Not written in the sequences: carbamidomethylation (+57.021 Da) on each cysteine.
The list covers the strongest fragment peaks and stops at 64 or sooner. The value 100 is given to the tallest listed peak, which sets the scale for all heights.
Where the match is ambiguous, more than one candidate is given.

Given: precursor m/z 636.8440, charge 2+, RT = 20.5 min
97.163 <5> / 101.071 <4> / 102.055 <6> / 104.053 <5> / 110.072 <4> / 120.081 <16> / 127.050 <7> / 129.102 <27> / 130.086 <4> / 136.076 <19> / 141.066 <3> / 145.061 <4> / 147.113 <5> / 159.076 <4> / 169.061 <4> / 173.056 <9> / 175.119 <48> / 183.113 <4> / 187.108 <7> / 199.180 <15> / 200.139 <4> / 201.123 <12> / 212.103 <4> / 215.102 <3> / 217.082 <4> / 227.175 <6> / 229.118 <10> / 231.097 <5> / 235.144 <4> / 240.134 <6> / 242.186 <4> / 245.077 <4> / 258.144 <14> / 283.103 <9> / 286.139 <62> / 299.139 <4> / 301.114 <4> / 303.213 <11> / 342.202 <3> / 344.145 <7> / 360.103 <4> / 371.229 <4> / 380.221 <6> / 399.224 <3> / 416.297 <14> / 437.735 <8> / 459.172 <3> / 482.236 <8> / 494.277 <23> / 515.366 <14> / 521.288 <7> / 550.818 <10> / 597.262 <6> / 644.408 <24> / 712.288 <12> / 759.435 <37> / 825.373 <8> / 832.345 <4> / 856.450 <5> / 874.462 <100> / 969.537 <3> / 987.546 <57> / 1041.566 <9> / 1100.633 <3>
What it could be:
1. GDILDDEVLKR [99%]
Mods: none; Chemical formula: C54H93N15O20; Calculated mass: 1271.6721 Da; Precursor mass error: +1.0 ppm; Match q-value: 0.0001; Protein match: Nucleotide sugar epimerase (DNK57_01655, A0A842YP86); Protein positions: 61-71; Species: Methanothermobacter thermautotrophicus
Fragment matches: 102.055 is immonium E, 145.061 is a2, 173.056 is b2, 175.119 is y1, 199.180 is int(IL-CO), 201.123 is int(DI-CO), 217.082 is int(DE-CO), 227.175 is int(IL), 229.118 is int(DI), 242.186 is int(LK), 245.077 is int(DE), 258.144 is a3, 286.139 is b3, 303.213 is y2, 342.202 is int(DIL), 344.145 is int(LDD), 360.103 is int(DDE), 371.229 is a4, 380.221 is y6++, 399.224 is b4, 416.297 is y3, 437.735 is y7++, 459.172 is int(DDEV), 494.277 is y8++, 515.366 is y4, 550.818 is y9++, 644.408 is y5, 759.435 is y6, 856.450 is y7-H2O, 874.462 is y7, 969.537 is y8-H2O, 987.546 is y8, 1100.633 is y9

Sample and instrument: The sample: organism: SEM1b microbial consortium (Ruminiclostridium thermocellum, Coprothermobacter proteolyticus, Methanothermobacter thermautotrophicus and others); material: cells from culture; medium: spruce cellulose medium; time: 13 h. Peptides were produced with trypsin as the protease. Instrument used: Q Exactive. Fragmentation used: HCD.